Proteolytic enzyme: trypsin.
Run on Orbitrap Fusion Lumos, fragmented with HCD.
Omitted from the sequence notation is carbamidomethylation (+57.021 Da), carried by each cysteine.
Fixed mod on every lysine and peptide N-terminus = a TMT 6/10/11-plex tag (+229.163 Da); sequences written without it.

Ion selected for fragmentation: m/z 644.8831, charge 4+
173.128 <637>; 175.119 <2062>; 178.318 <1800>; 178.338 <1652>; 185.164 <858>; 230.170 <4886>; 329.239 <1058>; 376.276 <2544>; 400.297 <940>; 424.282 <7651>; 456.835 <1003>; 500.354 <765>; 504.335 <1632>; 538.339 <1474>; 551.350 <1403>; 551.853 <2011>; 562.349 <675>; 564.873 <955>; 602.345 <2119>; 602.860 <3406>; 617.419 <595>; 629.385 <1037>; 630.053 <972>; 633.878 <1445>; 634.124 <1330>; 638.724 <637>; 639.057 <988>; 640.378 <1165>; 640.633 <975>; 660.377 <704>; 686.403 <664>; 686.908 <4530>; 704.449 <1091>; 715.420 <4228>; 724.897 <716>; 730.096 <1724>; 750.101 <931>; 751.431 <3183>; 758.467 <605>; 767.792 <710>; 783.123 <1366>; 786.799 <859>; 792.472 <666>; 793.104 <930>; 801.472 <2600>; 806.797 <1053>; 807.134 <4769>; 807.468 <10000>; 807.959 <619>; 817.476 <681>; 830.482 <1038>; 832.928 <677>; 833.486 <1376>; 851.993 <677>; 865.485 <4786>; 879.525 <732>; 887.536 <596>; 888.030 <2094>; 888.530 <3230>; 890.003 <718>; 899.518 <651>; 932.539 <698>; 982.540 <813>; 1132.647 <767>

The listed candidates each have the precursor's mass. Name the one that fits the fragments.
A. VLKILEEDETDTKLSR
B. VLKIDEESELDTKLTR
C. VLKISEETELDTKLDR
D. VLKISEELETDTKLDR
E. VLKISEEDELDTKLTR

Answer: E
In terms of matched b and y ions, the counts are 7 for A, 16 for B, 12 for C, 12 for D and 19 for E.

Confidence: 0.99
Ions assigned: 175.119 [y1] | 230.170 [cleaved tag] | 329.239 [b1] | 400.297 [b3++] | 424.282 [y5++] | 456.835 [b4++] | 500.354 [b5++] | 538.339 [y7++] | 564.873 [b6++] | 602.860 [y8++] | 640.378 [parent-H2O++++] | 640.633 [parent-NH3++++] | 660.377 [y9++] | 686.908 [b8++] | 724.897 [y10++] | 730.096 [b13+++] | 750.101 [y15+++] | 751.431 [b9++] | 767.792 [b14+++] | 801.472 [b15+++] | 832.928 [y12++] | 865.485 [b11++]